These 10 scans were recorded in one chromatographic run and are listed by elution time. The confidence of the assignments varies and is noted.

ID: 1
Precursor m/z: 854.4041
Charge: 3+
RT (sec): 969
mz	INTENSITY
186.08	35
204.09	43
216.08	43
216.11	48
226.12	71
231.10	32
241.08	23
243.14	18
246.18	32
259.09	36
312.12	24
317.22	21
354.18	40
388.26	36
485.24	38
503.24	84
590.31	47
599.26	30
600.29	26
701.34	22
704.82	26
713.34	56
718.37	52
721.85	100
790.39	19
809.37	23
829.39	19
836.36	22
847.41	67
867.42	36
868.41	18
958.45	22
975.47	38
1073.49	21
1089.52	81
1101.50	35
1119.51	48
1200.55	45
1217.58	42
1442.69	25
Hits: {"EEASSIKSESAPQQNQEQSDAAVK": "fairly confident"}
Modifications: none | Order not shown by the fragments: A3-A11, P12-Q13, S19-D20, V23-K24
Peak assignments: 226.12 is int PQ; 231.10 is a2; 241.08 is b2-H2O; 246.18 is y2; 259.09 is b2; 312.12 is b3-H2O; 317.22 is y3; 354.18 is int PQQ; 388.26 is y4; 590.31 is y6; 599.26 is b6-H2O; 600.29 is y11-H2O++; 701.34 is y7-NH3; 713.34 is y13-NH3++; 718.37 is y7; 721.85 is y13++; 847.41 is y8; 958.45 is y9-NH3; 975.47 is y9; 1089.52 is y10; 1101.50 is b11-H2O; 1119.51 is b11; 1200.55 is y11-NH3; 1217.58 is y11; 1442.69 is y13

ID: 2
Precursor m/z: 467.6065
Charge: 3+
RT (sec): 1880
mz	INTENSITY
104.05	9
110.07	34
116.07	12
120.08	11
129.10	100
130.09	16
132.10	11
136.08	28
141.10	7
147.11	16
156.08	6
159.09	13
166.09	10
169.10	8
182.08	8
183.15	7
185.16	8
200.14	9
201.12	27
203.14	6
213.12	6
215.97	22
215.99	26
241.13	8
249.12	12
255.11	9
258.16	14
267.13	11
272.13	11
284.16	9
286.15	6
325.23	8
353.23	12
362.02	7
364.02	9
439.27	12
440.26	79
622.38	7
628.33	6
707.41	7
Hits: {"KWVLDHYLAKK": "tentative"}
Peak assignments: 110.07 is imm. H; 129.10 is y1-H2O; 130.09 is y1-NH3; 136.08 is imm. Y; 147.11 is y1; 159.09 is imm. W; 622.38 is y5; 628.33 is y10-NH3++

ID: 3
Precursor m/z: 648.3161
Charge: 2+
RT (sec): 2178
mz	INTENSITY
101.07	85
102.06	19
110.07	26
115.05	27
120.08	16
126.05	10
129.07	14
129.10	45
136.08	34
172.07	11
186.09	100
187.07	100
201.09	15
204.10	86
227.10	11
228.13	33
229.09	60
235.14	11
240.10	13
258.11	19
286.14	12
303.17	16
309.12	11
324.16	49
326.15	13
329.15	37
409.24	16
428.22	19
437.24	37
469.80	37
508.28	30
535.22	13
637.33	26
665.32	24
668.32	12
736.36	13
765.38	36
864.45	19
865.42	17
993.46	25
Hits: {"GGNPPEIAEQVQG": "confident"}
Modifications: none | Order not shown by the fragments: P5-I7, E9-Q10, Q12-G13
Peak assignments: 101.07 is imm. Q; 102.06 is imm. E; 115.05 is b2; 186.09 is y2-H2O; 187.07 is y2-NH3; 204.10 is y2; 229.09 is b3; 286.14 is y3-NH3; 303.17 is y3; 309.12 is b4-NH3; 324.16 is int PPE; 326.15 is b4; 329.15 is int AEQ; 428.22 is int AEQV; 437.24 is int PPEI; 508.28 is int PPEIA; 535.22 is b6-NH3; 637.33 is a7; 665.32 is b7; 668.32 is int PEIAEQ; 736.36 is b8; 993.46 is b10

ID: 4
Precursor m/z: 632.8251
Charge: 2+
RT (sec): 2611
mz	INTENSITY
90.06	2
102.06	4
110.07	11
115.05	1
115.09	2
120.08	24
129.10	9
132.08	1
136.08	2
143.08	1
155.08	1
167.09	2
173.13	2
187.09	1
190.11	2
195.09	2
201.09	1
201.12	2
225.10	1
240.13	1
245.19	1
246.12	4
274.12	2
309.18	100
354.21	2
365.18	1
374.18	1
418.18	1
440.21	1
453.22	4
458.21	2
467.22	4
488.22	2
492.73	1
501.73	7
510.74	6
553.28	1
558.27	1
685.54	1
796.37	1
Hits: {"SWGHGIASHSLI": "fairly confident"}
Modifications: none | Order not shown by the fragments: S1-W2, G3-S8
Peak assignments: 110.07 is imm. H; 245.19 is y2; 246.12 is a2; 274.12 is b2; 458.21 is b9-H2O++; 467.22 is b9++; 501.73 is b10-H2O++; 510.74 is b10++; 558.27 is b11-H2O++; 796.37 is b8

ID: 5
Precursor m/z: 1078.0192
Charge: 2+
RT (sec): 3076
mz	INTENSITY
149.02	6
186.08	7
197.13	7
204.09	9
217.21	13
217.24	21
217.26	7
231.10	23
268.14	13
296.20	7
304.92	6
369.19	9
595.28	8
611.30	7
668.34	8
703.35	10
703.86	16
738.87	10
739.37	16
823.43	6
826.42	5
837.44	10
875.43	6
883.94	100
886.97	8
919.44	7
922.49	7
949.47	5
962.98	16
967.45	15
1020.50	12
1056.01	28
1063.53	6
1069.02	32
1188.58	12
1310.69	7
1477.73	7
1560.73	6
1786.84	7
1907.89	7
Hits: {"(pyro)-QRTPEATAEIRSLTNDASPD": "fairly confident"}
Modifications: cyclisation to pyroglutamate on the N-terminus | Order not shown by the fragments: Q1-R2, P4-E5, A6-E9, I10-N15, P19-D20
Peak assignments: 231.10 is y2; 268.14 is b2; 369.19 is b3; 595.28 is b5; 826.42 is b15++; 875.43 is b16-NH3++; 883.94 is b16++; 919.44 is b17++; 962.98 is b18++; 967.45 is b9; 1069.02 is prec-H2O++; 1188.58 is y11; 1560.73 is y15; 1786.84 is y17; 1907.89 is b18-NH3

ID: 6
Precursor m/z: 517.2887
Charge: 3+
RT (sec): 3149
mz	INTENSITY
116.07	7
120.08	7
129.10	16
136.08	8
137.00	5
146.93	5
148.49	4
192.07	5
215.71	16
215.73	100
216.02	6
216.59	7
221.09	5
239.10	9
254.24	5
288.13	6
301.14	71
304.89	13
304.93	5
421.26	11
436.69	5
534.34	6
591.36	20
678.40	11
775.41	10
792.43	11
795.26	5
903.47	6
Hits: {"KTWITQNSGIRFV": "fairly confident"}
Modifications: none | Order not shown by the fragments: K1-Q6, R11-V13
Peak assignments: 120.08 is imm. F; 421.26 is y3; 534.34 is y4; 591.36 is y5; 678.40 is y6; 775.41 is y7-NH3; 792.43 is y7; 903.47 is y8-NH3

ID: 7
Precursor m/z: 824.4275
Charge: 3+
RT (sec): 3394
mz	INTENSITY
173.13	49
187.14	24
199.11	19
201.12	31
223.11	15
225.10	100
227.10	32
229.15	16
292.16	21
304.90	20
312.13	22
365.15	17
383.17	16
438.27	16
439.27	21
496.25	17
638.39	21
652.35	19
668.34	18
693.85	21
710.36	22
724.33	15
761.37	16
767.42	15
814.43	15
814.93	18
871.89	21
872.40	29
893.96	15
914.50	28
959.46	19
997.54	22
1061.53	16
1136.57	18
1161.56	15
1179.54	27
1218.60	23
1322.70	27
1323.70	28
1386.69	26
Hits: {"TVEEQVASPALKASADLTEARVDA": "tentative"}
Peak assignments: 173.13 is a2; 201.12 is b2; 761.37 is y7; 814.43 is y16++; 814.93 is y16++ iso1; 1218.60 is y12

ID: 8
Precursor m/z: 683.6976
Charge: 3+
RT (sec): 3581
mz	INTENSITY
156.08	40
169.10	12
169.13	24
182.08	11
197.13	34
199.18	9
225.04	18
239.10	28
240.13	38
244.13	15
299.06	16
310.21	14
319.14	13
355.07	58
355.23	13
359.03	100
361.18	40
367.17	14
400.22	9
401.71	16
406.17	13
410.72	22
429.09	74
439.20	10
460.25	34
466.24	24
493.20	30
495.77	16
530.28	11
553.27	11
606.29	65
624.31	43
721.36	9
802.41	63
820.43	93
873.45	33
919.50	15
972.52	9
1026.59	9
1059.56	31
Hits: {"SAHAVSAPVVASVAPVISSYH": "confident"}
Modifications: none | Order not shown by the fragments: S1-A4, P15-V16
Peak assignments: 156.08 is y1; 169.10 is int AP; 169.13 is int PV-CO; 197.13 is int PV; 310.21 is int PVI; 319.14 is y2; 361.18 is b8++; 367.17 is b4; 401.71 is y7++; 406.17 is y3; 410.72 is b9++; 460.25 is b10++; 466.24 is b5; 493.20 is y4; 495.77 is b11++; 553.27 is b6; 606.29 is y5; 624.31 is b7; 721.36 is b8; 802.41 is y7; 820.43 is b9; 873.45 is y8; 919.50 is b10; 972.52 is y9

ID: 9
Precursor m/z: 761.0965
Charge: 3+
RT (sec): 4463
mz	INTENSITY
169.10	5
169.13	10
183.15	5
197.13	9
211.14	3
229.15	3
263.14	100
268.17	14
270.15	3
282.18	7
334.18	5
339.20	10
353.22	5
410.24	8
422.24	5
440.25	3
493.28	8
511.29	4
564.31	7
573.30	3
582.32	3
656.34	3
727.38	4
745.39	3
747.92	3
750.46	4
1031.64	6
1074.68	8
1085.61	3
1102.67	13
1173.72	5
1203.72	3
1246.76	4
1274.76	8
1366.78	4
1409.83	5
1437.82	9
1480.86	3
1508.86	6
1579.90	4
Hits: {"TAPVAAAYTAPVAARLAAPIAAPF": "fairly confident"}
Modifications: none | Order not shown by the fragments: T1-P3, V4-A5, T9-A21, P23-F24
Peak assignments: 169.10 is int AP; 169.13 is int PV-CO; 183.15 is int PI-CO; 197.13 is int PV; 211.14 is int PI; 263.14 is y2; 268.17 is int APV; 270.15 is b3; 282.18 is int API; 334.18 is y3; 339.20 is int APVA; 353.22 is int LAAP; 410.24 is int PVAAA; 422.24 is b5-H2O; 440.25 is b5; 493.28 is b6-H2O; 511.29 is b6; 564.31 is b7-H2O; 573.30 is int PVAAAY; 582.32 is b7; 727.38 is b8-H2O; 745.39 is b8

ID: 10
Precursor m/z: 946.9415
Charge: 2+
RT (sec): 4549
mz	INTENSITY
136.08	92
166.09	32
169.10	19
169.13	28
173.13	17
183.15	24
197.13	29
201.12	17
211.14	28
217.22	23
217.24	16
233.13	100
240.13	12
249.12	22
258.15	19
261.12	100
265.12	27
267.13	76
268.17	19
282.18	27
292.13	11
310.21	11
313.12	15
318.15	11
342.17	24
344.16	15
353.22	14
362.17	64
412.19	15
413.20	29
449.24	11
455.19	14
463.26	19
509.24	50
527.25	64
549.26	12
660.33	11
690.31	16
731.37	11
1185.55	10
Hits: {"SLGYSGLAYGYAYPYTF": "fairly confident"}
Modifications: none | Order not shown by the fragments: S1-L2, Y4-A12, P14-Y15
Peak assignments: 136.08 is imm. Y; 166.09 is y1; 173.13 is a2; 201.12 is b2; 233.13 is int YP-CO; 240.13 is b3-H2O; 249.12 is y2-H2O; 258.15 is b3; 261.12 is int YP; 265.12 is int YT; 267.13 is y2; 292.13 is int AYG; 344.16 is int PYT-H2O; 362.17 is int PYT; 455.19 is int AYGY; 509.24 is y4-H2O; 527.25 is y4; 660.33 is b7-H2O; 690.31 is y5; 731.37 is b8-H2O; 1185.55 is b12-H2O

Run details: Derived from Hermetia illucens. The study looks for antimicrobial peptides that black soldier fly larvae make when challenged with the sulfate-reducing bacterium Desulfovibrio vulgaris. Fifth-instar larvae injected with D. vulgaris were compared with untreated control larvae by peptidomics, and upregulated peptides were screened as antimicrobial candidates. Recorded for this sample: material: whole larvae; time: fifth-instar larvae, 24 h after challenge; treatment: untreated control; extract: 8 M urea lysate, ultrafiltration filtrate (peptides). No enzymatic digestion preceded the measurement of these peptides. Tandem mass spectra were obtained on Q Exactive HF-X by means of HCD fragmentation.